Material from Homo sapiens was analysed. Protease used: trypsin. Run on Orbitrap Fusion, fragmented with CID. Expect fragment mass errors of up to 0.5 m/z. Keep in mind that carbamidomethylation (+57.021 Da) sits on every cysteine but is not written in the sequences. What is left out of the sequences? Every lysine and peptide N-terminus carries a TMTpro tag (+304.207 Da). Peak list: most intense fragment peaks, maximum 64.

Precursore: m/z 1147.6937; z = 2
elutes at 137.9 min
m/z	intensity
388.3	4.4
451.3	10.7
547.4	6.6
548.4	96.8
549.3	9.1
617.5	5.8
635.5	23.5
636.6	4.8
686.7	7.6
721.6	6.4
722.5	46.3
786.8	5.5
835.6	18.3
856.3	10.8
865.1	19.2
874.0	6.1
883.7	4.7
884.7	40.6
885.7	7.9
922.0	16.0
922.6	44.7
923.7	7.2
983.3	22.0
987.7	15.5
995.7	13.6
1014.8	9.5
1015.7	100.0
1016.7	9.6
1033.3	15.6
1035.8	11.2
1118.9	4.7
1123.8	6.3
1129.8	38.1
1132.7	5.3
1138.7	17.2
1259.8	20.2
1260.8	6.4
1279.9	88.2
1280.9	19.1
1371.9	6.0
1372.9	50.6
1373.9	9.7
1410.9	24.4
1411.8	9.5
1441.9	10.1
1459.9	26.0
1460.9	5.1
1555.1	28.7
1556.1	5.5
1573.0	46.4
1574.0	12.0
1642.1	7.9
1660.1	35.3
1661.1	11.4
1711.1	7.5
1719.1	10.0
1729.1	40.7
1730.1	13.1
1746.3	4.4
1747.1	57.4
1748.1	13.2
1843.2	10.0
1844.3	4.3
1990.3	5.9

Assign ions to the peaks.
y1	451.3
y2	548.4
y3	635.5
y4	722.5
y5	835.6
y6	922.6
y7	1035.8
y9	1279.9
y10	1410.9
y11	1843.2
y11++	922.0
b2	884.7
b3	1015.7
b5	1259.8
b6	1372.9
b7	1459.9
b8	1573.0
b9	1660.1
b10	1747.1
b10++	874.0
y3-H2O	617.5
b7-H2O	1441.9
b8-H2O	1555.1
b9-H2O	1642.1
b10-H2O	1729.1
a3	987.7
a10	1719.1
parent-H2O++	1138.7
y2 isotope	549.3
y3 isotope	636.6
b2 isotope	885.7
y6 isotope	923.7
b3 isotope	1016.7
b5 isotope	1260.8
y9 isotope	1280.9
b6 isotope	1373.9
y10 isotope	1411.8
b7 isotope	1460.9
b8 isotope	1574.0
b9 isotope	1661.1
b10 isotope	1748.1

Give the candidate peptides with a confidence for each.
FKMPFLSISSPK, probability 99%

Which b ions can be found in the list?
b2, b3, b5, b6, b7, b8, b9 and b10.

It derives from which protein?
Neuroblast differentiation-associated protein AHNAK (AHNAK, Q09666), residues 3403 to 3414.

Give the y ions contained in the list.
y1, y2, y3, y4, y5, y6, y7, y9, y10 and y11.